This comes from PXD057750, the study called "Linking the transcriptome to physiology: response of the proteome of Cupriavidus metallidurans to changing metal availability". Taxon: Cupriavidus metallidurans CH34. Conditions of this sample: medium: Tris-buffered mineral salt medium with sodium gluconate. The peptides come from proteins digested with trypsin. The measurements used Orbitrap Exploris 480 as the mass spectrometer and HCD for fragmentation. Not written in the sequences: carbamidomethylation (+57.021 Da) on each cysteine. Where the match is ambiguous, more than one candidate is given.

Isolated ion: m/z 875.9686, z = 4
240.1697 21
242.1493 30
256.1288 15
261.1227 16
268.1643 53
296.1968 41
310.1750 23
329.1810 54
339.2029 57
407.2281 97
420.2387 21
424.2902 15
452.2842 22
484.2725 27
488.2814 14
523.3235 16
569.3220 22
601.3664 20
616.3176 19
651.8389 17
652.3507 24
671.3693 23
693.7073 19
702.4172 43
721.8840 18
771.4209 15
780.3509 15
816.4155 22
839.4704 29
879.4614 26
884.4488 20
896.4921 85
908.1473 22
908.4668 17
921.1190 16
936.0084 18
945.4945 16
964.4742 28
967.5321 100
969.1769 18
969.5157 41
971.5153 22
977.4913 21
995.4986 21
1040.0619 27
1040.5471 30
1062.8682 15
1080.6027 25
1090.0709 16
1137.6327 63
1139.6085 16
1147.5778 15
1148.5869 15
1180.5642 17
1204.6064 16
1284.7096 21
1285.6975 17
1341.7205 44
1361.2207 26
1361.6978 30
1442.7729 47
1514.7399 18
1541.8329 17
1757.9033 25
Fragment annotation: 967.5321 y(9), 896.4921 y(8), 1137.6327 y(11), 339.2029 internal PGIA, 329.1810 b(3), 268.1643 internal PGI, 1442.7729 y(14), 1341.7205 y(13), 702.4172 y(6), 969.5157 y(28)^3+i, 242.1493 internal GIA, 839.4704 y(7), 484.2725 y(9)^2, 1040.0619 y(20)^2, 1361.2207 y(26)^2, 879.4614 y(17)^2, 1757.9033 y(17), 1080.6027 y(10), 671.3693 y(13)^2, 452.2842 internal PGIAL, 569.3220 y(11)^2, 971.5153 y(19)^2, 420.2387 y(7)^2, 1284.7096 y(12), 601.3664 y(5), 693.7073 y(20)^3, 721.8840 y(14)^2, 936.0084 y(18)^2, 969.1769 y(28)^3, 1541.8329 y(15), 1204.6064 y(23)^2, 945.4945 y(27)^3, 523.3235 internal PGIALA, 256.1288 internal TPG, 771.4209 y(15)^2, 488.2814 y(4)
Call: LNTPGIALAELDDVHAITDVTGFGIAGHTLELAR
Est. probability: 99%
Close rivals: none close
Elemental formula: C155H250N42O50 | Intensity explained: 64% | Protein match: Selenide, water dikinase (selD, Q1LGJ8) | Position in protein: 217-250 | Species: Cupriavidus metallidurans | Precursor neutral mass: 3499.845 Da | Order not fixed by the main ion series: L1-T3, P4-I6, A9-L11, D12-V14, T18-D19, E31-R34